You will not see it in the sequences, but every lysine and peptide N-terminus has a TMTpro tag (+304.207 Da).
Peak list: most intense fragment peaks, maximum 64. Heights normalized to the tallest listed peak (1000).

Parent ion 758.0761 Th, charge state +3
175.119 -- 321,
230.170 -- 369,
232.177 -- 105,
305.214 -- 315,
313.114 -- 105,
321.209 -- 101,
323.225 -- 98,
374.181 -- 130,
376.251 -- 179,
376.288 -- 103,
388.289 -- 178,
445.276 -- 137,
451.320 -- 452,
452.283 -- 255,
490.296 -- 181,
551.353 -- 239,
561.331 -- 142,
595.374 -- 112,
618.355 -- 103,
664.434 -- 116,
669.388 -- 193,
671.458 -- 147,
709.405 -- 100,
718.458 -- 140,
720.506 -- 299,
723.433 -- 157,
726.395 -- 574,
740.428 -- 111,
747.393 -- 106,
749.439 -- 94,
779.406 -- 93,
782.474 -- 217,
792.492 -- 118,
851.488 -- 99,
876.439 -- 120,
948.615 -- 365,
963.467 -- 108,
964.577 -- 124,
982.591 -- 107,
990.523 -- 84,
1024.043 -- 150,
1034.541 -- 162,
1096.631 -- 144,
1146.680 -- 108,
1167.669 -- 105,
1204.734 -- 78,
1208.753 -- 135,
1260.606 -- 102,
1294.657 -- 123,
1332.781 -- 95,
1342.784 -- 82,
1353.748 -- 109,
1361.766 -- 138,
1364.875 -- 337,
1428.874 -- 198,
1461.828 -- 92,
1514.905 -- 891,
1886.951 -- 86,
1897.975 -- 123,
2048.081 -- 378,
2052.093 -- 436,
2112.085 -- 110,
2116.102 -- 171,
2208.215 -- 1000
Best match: ANAGEESVM[Oxidation]N[Deamidated]LDKLR
Match confidence: 99%
Elemental formula: C83[13C]14H164N22[15N]4O33S | Calculated monoisotopic mass: 2271.2026 Da | Mass error: +1.7 ppm | Backbone bonds with an ion: 10 of 14 | Protein: Succinate dehydrogenase [ubiquinone] flavoprotein subunit, mitochondrial (Sdha, Q8K2B3) | Location: 486-500 | Protein's organism: Mus musculus
Assignments:
175.119 -- 321 = y1,
230.170 -- 369 = unknown,
232.177 -- 105 = unknown,
305.214 -- 315 = intact tag,
313.114 -- 105 = unknown,
321.209 -- 101 = unknown,
323.225 -- 98 = unknown,
374.181 -- 130 = unknown,
376.251 -- 179 = b1,
376.288 -- 103 = unknown,
388.289 -- 178 = unknown,
445.276 -- 137 = unknown,
451.320 -- 452 = unknown,
452.283 -- 255 = unknown,
490.296 -- 181 = b2,
551.353 -- 239 = unknown,
561.331 -- 142 = b3,
595.374 -- 112 = unknown,
618.355 -- 103 = b4,
664.434 -- 116 = unknown,
669.388 -- 193 = unknown,
671.458 -- 147 = unknown,
709.405 -- 100 = unknown,
718.458 -- 140 = unknown,
720.506 -- 299 = y3,
723.433 -- 157 = unknown,
726.395 -- 574 = unknown,
740.428 -- 111 = unknown,
747.393 -- 106 = b5,
749.439 -- 94 = unknown,
779.406 -- 93 = unknown,
782.474 -- 217 = unknown,
792.492 -- 118 = unknown,
851.488 -- 99 = unknown,
876.439 -- 120 = b6,
948.615 -- 365 = y5,
963.467 -- 108 = b7,
964.577 -- 124 = unknown,
982.591 -- 107 = unknown,
990.523 -- 84 = unknown,
1024.043 -- 150 = unknown,
1034.541 -- 162 = unknown,
1096.631 -- 144 = unknown,
1146.680 -- 108 = y7-CH4SO,
1167.669 -- 105 = unknown,
1204.734 -- 78 = unknown,
1208.753 -- 135 = unknown,
1260.606 -- 102 = b10-CH4SO,
1294.657 -- 123 = unknown,
1332.781 -- 95 = y9-CH4SO,
1342.784 -- 82 = unknown,
1353.748 -- 109 = unknown,
1361.766 -- 138 = unknown,
1364.875 -- 337 = unknown,
1428.874 -- 198 = unknown,
1461.828 -- 92 = y10-CH4SO,
1514.905 -- 891 = unknown,
1886.951 -- 86 = unknown,
1897.975 -- 123 = unknown,
2048.081 -- 378 = unknown,
2052.093 -- 436 = unknown,
2112.085 -- 110 = unknown,
2116.102 -- 171 = unknown,
2208.215 -- 1000 = unknown

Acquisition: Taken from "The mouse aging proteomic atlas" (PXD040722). Taxon: Mus musculus. The sample: strain: C57BL/6J; genotype: wild type; mixed in run: ages 6, 15, 24 and 30 months. Proteins were proteolysed with trypsin. Instrument of acquisition: Orbitrap Fusion Lumos.